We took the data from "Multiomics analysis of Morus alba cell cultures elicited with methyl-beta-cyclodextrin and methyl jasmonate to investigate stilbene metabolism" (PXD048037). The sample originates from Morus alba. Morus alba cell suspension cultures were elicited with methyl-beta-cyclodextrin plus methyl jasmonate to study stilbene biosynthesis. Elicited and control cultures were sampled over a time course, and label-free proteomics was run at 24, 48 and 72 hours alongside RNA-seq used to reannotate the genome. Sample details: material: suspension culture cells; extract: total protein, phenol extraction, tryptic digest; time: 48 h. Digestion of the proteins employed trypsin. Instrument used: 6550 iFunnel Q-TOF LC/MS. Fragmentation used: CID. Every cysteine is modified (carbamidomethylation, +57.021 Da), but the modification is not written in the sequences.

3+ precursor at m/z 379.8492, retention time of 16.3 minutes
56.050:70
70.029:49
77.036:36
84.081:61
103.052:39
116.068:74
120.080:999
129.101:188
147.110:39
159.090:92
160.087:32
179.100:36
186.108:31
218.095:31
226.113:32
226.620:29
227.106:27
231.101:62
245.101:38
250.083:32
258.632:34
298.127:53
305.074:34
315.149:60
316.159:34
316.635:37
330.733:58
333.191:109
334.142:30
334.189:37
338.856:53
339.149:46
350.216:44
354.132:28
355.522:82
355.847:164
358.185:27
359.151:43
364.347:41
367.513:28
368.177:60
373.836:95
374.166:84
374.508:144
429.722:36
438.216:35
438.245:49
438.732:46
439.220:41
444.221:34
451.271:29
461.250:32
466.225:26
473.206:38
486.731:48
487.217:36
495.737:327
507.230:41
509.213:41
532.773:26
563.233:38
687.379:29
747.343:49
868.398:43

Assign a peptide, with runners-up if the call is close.
* FDKDGNQWK 99%

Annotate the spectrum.
imm(F) at 120.080 | y8^2+ at 495.737 | y1-H2O at 129.101 | y2 at 333.191 | imm(W) at 159.090 | precursor-NH3^3+ at 374.166 | imm(K-NH3) at 84.081 | y6 at 747.343 | y8-H2O^2+ at 486.731 | b6^2+ at 339.149 | y1 at 147.110 | b4-NH3^2+ at 245.101 | b8-H2O^2+ at 487.217 | y7^2+ at 438.216 | y3-NH3 at 444.221 | y3 at 461.250